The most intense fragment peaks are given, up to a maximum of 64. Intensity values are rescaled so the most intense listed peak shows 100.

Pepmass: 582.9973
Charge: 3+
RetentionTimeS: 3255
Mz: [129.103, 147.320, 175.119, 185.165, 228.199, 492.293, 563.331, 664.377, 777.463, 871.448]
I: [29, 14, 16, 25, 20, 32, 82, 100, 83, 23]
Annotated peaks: y1 175.119; a2 185.165; y4 492.293; y5 563.331; y6 664.377; y7 777.463; b9 871.448
Best match: LVKDAGASEVLTAVFAR 0.90
Modified residues: none; Molecular formula: C78H131N21O24; Share of listed intensity explained: 85%; Measured neutral mass: 1745.970 Da; Stretches of unproven order: L1-E9, V14-A16

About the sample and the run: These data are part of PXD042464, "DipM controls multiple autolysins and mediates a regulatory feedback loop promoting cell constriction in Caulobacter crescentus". This one is from Caulobacter vibrioides. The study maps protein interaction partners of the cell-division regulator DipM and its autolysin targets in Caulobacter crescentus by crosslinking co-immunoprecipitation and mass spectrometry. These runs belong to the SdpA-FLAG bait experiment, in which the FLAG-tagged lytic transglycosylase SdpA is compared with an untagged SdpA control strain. Sample conditions: strain: NA1000 derivative; material: cells; extract: anti-FLAG co-immunoprecipitation after formaldehyde crosslinking. Protease: trypsin. Acquisition details: instrument Q Exactive Plus, fragmentation HCD.